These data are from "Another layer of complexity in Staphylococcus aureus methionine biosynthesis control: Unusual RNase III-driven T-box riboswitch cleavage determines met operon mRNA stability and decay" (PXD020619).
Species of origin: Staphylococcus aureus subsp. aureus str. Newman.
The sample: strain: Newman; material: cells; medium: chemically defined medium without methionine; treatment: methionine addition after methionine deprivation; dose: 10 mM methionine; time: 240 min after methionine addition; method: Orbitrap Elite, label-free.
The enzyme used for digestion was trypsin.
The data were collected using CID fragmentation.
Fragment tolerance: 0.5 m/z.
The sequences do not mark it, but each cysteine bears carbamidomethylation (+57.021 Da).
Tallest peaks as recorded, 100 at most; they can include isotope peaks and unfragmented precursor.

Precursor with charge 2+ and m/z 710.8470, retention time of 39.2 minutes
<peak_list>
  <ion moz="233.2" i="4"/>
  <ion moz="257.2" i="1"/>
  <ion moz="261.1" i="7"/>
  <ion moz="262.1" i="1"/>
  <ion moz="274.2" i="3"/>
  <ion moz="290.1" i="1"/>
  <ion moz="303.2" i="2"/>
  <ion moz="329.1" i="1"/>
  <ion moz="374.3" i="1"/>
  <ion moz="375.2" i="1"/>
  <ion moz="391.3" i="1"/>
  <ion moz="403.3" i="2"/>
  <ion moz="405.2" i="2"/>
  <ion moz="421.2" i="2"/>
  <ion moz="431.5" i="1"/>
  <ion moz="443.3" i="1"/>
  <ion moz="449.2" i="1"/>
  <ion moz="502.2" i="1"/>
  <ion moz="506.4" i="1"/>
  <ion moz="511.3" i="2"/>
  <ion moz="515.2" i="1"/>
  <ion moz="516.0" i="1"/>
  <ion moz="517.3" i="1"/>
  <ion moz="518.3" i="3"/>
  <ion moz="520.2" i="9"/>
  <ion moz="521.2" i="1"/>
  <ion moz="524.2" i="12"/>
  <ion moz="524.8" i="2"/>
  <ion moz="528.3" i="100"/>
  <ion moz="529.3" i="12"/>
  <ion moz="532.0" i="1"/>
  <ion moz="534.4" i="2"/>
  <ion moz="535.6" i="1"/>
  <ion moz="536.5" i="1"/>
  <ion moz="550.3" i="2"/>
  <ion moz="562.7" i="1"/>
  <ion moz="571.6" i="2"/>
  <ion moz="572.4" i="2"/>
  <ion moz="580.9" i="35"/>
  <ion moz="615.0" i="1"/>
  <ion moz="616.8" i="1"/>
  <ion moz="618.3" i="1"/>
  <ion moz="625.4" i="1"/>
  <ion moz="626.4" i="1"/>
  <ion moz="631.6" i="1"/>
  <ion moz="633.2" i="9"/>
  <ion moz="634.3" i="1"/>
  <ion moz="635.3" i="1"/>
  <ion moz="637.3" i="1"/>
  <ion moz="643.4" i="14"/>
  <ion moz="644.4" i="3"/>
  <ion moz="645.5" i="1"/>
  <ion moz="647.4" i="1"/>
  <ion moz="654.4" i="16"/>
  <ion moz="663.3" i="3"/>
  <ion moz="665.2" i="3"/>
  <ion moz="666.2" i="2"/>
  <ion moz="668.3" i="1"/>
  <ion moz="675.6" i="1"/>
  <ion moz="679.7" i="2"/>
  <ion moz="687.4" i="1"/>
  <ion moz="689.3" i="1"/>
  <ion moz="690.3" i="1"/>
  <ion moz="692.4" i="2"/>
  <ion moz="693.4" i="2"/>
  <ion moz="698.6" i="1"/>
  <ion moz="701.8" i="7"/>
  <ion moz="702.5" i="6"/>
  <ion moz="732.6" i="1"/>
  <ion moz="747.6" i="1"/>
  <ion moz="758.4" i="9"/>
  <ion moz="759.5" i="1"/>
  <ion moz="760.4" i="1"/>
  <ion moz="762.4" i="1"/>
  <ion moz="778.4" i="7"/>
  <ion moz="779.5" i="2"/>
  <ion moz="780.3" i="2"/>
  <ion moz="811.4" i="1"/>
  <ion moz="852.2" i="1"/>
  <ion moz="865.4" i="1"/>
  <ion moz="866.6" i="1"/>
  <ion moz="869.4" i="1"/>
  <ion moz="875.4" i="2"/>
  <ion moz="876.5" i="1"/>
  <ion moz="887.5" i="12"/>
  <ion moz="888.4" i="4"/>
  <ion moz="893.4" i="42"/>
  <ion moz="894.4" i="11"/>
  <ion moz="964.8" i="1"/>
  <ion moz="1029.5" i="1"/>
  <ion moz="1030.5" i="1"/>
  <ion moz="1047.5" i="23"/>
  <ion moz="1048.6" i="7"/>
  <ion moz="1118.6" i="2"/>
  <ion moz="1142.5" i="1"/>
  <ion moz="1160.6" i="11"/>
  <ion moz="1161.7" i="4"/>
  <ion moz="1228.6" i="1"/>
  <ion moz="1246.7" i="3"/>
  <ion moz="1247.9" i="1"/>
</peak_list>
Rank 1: IFICEDDPKQR
Probability: 0.99
Mods: only the fixed ones
Chemical formula: C61H97N17O20S
Error: -1.5 ppm
Intensity explained: 75%
Bond coverage: 9 of 10
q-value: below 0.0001
Measured neutral mass: 1419.679 Da
Assignments:
  233.2 a2
  261.1 b2
  303.2 y2
  511.3 y4-NH3
  524.2 y8++
  528.3 y4
  529.3 y4 M+1
  580.9 y9++
  643.4 y5
  644.4 y5 M+1
  654.4 y10++
  663.3 b5
  758.4 y6
  759.5 y6 M+1
  778.4 b6
  779.5 b6 M+1
  887.5 y7
  888.4 y7 M+1
  893.4 b7
  894.4 b7 M+1
  1047.5 y8
  1048.6 y8 M+1
  1160.6 y9
  1161.7 y9 M+1
  1246.7 b10
  1247.9 b10 M+1